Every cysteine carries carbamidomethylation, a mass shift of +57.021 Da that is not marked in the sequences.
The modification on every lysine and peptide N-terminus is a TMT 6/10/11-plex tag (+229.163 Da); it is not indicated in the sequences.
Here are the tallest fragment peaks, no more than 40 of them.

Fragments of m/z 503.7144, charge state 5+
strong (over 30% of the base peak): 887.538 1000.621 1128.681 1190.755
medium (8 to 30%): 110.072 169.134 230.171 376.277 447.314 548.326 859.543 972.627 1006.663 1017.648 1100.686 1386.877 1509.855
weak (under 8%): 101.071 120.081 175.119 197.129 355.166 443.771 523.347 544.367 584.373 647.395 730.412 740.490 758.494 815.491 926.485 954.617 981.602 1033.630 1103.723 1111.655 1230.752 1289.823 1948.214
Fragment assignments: {"101.071": "Q immonium", "169.134": "internal PV-CO", "197.129": "internal PV", "230.171": "tag ion", "376.277": "y(1)", "544.367": "internal SVK", "548.326": "y(3)", "647.395": "y(4)", "740.490": "b(4)-H2O", "758.494": "b(4)", "859.543": "a(5)", "887.538": "b(5)", "972.627": "a(6)", "1000.621": "b(6)", "1100.686": "a(7)", "1103.723": "y(6)", "1111.655": "b(7)-NH3", "1128.681": "b(7)", "1190.755": "y(7)", "1289.823": "y(8)", "1386.877": "y(9)"}
Sequence: GKGGEIQPVSVKVGDK [firm]
Elemental formula: C101[13C]16H200N24[15N]4O31; Intensity explained: 76%; Source protein: 10 kDa heat shock protein, mitochondrial (HSPE1, P61604); Position in protein: 55-70; Species: Homo sapiens; Measured neutral mass: 2513.536 Da; Order not shown by the fragments: G1-G4, V11-K12, G14-D15

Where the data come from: This sample is of Homo sapiens origin. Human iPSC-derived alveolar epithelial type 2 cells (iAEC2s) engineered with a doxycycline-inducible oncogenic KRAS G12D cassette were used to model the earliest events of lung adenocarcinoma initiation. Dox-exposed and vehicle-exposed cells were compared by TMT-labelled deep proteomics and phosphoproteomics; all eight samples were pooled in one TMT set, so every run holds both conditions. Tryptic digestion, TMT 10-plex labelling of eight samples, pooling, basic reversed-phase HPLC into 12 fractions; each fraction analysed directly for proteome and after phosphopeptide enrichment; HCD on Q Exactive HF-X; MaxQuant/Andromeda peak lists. The protein sample was treated with trypsin for digestion. Instrument of acquisition: Q Exactive HF-X. These are deconvoluted peaks, so an ion of higher charge, the precursor included, can appear at its 1+ m/z.